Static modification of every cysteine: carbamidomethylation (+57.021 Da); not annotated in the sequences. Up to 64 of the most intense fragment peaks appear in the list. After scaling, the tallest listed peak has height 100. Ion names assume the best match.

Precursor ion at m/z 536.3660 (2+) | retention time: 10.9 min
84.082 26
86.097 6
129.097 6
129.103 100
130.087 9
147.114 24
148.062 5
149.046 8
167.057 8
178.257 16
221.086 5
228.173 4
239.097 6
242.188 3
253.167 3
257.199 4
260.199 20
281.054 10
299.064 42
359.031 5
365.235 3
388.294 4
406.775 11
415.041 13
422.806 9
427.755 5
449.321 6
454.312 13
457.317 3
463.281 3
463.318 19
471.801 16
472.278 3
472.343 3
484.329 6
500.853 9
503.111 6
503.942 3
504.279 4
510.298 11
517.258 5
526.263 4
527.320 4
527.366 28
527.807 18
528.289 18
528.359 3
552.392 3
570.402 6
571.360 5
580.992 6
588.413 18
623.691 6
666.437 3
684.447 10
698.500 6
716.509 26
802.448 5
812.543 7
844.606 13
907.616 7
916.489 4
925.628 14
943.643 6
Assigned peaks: y1 147.114 | y2 260.199 | y3 388.294 | y5 588.413 | y6 716.509 | y7 844.606 | y7^2+ 422.806 | y8^2+ 472.343 | y9^2+ 500.853 | b5 484.329 | b6 571.360 | b7 684.447 | b8 812.543 | b8^2+ 406.775 | b9 925.628 | b9^2+ 463.318 | y1-H2O 129.103 | y1-NH3 130.087 | y2-H2O 242.188 | y5-H2O 570.402 | y6-H2O 698.500 | b7-H2O 666.437 | b9-H2O 907.616 | b9-H2O^2+ 454.312 | p-H2O^2+ 527.366 | internal VK 228.173 | internal KK 257.199 | internal KKSI 457.317 | imm K-NH3 84.082 | imm L/I 86.097
Rank 1: AGVKKSIKLK
Confidence: high
Chemical formula: C49H94N14O12
Error: -0.1 ppm
Matched intensity: 61%
Bonds covered: 9 of 9
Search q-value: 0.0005
From protein: Something about silencing protein 10 (UTP3, Q9NQZ2)
Protein positions: 470-479
Measured neutral mass: 1070.717 Da

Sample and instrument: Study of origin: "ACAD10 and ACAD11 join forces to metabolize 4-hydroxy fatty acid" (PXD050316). Taxon: Homo sapiens. Sample details: material: cell lysate affinity pull-down; extract: anti-HA pull-down. The peptides result from digestion with Glu-C. Instrument: Orbitrap Fusion Lumos; fragmentation: HCD.